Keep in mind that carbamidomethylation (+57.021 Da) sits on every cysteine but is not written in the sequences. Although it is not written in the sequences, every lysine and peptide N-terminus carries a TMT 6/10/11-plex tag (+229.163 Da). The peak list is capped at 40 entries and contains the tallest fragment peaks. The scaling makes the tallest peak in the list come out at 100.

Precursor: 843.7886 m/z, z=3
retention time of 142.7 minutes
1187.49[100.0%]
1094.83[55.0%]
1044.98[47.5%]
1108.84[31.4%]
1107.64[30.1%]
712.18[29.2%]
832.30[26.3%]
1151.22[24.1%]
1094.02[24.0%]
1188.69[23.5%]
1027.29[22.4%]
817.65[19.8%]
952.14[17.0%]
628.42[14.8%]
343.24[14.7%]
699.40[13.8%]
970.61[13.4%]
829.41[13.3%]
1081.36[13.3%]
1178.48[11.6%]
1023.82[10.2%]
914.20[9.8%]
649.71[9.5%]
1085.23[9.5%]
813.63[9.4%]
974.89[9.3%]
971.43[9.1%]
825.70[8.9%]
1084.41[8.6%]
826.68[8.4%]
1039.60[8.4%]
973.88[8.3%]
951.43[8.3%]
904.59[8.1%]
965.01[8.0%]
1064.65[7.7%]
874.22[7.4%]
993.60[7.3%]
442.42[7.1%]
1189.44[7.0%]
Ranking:
- IVGEAFFAAMRPGSYLINTSR, almost certain, 99%
Mods: only the fixed ones
Error: +1.1 ppm
Explained intensity: 43%
Protein match: Phosphoglycerate dehydrogenase (PAPYR_6384, A0ABQ8UHT1)
Residues: 238-258
Species: Paratrimastix pyriformis
Labelled peaks:
* 343.24 = b1
* 442.42 = b2
* 628.42 = b4
* 699.40 = b5
* 712.18 = b11^2
* 832.30 = b14^2
* 914.20 = b15^2
* 951.43 = y17^2
* 970.61 = b16^2
* 993.60 = b7
* 1027.29 = b17^2
* 1044.98 = y19^2
* 1064.65 = b8
* 1084.41 = b18^2
* 1085.23 = y20-H2O^2
* 1094.02 = y20^2
* 1107.64 = y10
* 1178.48 = b20^2

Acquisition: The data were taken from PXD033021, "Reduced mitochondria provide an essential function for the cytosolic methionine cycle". Source organism: Paratrimastix pyriformis. Recorded for this sample: material: cells; tmt channels: differential centrifugation subcellular fractions (LOPIT). Enzyme used for proteolysis: trypsin. Mass spectrometer Orbitrap Fusion, fragmentation CID. Low-resolution MS/MS; allow 0.5 m/z on fragment masses.